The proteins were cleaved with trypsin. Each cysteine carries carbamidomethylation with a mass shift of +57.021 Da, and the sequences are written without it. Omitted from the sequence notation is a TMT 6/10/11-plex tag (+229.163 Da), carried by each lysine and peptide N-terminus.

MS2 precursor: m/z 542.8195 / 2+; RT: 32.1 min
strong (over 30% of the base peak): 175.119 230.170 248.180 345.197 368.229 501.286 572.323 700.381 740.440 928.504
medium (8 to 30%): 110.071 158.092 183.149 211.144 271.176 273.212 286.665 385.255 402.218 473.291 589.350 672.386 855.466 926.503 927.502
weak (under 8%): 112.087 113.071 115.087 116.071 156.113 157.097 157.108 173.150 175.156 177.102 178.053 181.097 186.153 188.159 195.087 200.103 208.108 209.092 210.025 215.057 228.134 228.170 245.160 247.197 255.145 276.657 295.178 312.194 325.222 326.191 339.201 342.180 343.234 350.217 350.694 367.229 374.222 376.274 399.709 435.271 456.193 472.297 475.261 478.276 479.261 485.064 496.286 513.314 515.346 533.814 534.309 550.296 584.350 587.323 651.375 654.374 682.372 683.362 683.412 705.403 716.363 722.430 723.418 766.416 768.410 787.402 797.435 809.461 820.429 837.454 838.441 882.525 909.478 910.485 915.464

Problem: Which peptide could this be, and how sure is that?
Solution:
#1 N[Deamidated]GVAQPLR (secure, 99%)

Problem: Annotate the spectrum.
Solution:
- 112.087: imm. R-NH3
- 157.097: internal GV
- 157.108: y(1)-H2O
- 158.092: y(1)-NH3
- 175.119: y(1)
- 183.149: internal PL-CO
- 200.103: internal AQ
- 211.144: internal PL
- 228.134: internal GVA
- 230.170: tag ion
- 271.176: y(2)-NH3
- 339.201: internal QPL
- 345.197: b(1)
- 368.229: y(3)-NH3
- 374.222: a(2)
- 385.255: y(3)
- 402.218: b(2)
- 473.291: a(3)
- 496.286: y(4)-NH3
- 501.286: b(3)
- 513.314: y(4)
- 533.814: parent-H2O 2+
- 534.309: parent-NH3 2+
- 572.323: b(4)
- 584.350: y(5)
- 672.386: a(5)
- 682.372: b(5)-H2O
- 683.362: b(5)-NH3
- 683.412: y(6)
- 700.381: b(5)
- 723.418: y(7)-NH3
- 740.440: y(7)
- 797.435: b(6)

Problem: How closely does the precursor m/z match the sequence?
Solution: The theoretical m/z is 542.8193, which gives an error of +0.5 ppm.

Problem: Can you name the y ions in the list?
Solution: y1, y3, y4, y5, y6 and y7.